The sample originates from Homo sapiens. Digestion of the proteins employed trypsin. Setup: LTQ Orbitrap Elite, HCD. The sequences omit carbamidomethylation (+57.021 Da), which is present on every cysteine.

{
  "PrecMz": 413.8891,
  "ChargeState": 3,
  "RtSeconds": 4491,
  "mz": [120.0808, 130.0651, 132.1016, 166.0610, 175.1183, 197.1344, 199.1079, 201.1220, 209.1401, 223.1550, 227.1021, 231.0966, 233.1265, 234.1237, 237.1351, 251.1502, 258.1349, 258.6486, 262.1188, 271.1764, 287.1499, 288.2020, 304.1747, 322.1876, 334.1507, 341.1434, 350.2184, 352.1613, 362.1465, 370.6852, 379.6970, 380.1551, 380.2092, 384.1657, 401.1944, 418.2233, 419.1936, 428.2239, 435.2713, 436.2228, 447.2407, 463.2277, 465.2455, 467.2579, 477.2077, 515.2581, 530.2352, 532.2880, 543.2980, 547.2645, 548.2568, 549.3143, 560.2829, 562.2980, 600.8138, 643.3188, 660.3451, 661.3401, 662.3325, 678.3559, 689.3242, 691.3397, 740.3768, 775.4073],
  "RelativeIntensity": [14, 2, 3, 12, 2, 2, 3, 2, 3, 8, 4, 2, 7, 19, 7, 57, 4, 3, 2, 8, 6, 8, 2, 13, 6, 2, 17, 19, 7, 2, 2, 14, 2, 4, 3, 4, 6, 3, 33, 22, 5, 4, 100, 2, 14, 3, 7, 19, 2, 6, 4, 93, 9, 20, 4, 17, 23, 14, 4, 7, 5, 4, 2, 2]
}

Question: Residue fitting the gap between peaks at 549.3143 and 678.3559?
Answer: Observed difference: 129.0416. Matching residue: glutamate (E). Residue mass: 129.0426.

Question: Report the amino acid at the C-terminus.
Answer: Residue: leucine or isoleucine (L/I).

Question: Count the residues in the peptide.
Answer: Residues: 10.

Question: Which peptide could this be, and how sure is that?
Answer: LHVDPENFRL, probability 99%

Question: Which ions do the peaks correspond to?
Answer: immonium F at 120.08 | y_1 at 132.10 | int. PE-28 at 199.11 | int. HV-28 at 209.14 | a_2 at 223.16 | int. PE at 227.10 | b_4^2+ at 233.13 | int. NF-28 at 234.12 | int. HV at 237.14 | b_2 at 251.15 | int. NF at 262.12 | y_2-17 at 271.18 | y_2 at 288.20 | int. FR at 304.17 | int. PEN at 341.14 | b_3 at 350.22 | int. HVD at 352.16 | y_6-17^2+ at 379.70 | y_3 at 435.27 | b_4 at 465.25 | y_4-17 at 532.29 | int. ENFR at 547.26 | y_4 at 549.31 | b_5 at 562.30 | y_5-18 at 660.35 | y_5 at 678.36 | b_6 at 691.34 | y_6 at 775.41

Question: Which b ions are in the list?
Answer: b2, b3, b4, b5 and b6.

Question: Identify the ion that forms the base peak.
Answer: The annotation at m/z 465.2455 is b_4, which stands for the first 4 residues (LHVD), charge 1+.

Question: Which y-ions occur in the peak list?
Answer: y1, y2, y3, y4, y5 and y6.